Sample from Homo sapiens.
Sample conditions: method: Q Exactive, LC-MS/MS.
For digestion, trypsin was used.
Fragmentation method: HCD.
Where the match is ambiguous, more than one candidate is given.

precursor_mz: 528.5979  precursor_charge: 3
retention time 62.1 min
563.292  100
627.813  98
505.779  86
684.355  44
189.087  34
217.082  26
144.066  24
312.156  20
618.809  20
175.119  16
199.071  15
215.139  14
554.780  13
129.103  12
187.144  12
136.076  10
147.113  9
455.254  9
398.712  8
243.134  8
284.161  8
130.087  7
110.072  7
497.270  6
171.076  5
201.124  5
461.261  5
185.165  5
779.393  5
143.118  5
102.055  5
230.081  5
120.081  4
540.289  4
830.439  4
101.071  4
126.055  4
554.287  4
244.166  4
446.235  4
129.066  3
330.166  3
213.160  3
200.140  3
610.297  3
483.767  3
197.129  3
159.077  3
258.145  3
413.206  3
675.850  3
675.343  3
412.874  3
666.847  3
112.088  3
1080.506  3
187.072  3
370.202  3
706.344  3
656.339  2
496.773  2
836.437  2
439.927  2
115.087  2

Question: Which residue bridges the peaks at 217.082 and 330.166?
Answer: That is a gap of 113.084, so it matches leucine or isoleucine (L/I) (residue mass 113.084).

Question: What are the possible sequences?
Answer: DTLEN[+0.9840]TIGHRAAER
Estimated probability: 0.99

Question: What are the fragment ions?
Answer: {"immonium E": 102.06, "immonium H": 110.07, "immonium R-NH3": 112.09, "y1": 175.12, "int(TL-CO)": 187.14, "a2": 189.09, "int(TL-H2O)": 197.13, "b2-H2O": 199.07, "int(TL)": 215.14, "b2": 217.08, "int(LE)": 243.13, "b3-H2O": 312.16, "b3": 330.17, "y6(2+)": 370.20, "y7(2+)": 398.71, "y4": 446.24, "y8(2+)": 455.25, "y9-H2O(2+)": 496.77, "y9-NH3(2+)": 497.27, "y9(2+)": 505.78, "y10-H2O(2+)": 554.29, "y10-NH3(2+)": 554.78, "y10(2+)": 563.29, "y11-H2O(2+)": 618.81, "y11(2+)": 627.81, "y12(2+)": 684.36, "y7-NH3": 779.39}